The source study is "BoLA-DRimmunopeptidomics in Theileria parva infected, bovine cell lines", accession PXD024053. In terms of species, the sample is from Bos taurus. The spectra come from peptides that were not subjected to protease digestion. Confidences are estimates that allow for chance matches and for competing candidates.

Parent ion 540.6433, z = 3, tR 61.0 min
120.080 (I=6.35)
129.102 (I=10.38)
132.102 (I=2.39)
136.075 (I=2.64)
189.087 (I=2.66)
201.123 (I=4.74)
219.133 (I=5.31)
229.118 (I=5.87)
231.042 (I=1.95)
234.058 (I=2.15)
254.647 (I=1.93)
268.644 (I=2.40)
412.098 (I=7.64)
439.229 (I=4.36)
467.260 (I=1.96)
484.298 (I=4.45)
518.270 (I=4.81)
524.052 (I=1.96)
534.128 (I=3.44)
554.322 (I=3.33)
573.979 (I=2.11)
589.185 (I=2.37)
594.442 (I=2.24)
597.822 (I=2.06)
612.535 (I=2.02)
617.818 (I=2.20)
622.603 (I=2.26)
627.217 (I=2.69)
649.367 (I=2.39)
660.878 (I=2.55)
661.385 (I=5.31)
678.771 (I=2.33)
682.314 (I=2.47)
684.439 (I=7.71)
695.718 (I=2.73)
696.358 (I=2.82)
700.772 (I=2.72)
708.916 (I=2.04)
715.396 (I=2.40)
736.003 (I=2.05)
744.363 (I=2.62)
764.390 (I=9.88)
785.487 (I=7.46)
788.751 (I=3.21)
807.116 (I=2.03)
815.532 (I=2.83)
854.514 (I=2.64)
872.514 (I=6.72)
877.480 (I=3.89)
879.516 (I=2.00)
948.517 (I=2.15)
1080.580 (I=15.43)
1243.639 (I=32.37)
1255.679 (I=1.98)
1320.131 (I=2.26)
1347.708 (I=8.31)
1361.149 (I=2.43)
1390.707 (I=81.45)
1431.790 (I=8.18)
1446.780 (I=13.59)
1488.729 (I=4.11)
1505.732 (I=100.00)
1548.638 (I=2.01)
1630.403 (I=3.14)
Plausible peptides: {"HTISPLDLAKLNQVA": "highly likely"}
Calculated monoisotopic mass: 1618.9043 Da | Precursor mass error: +2.4 ppm | Matched intensity: 8% | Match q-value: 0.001 | Protein: Poly(rC)-binding protein 1 (PCBP1, Q5E9A3) | Protein positions: 228-242 | Organism: Bos taurus | Residues the ladder does not order: H1-S4, K10-Q13, V14-A15
Ion assignments: b7 (764.390), b13 (1431.790), b5-H2O (518.270), b4 (439.229), b8 (877.480), b5++ (268.644), b6 (649.367), b9 (948.517)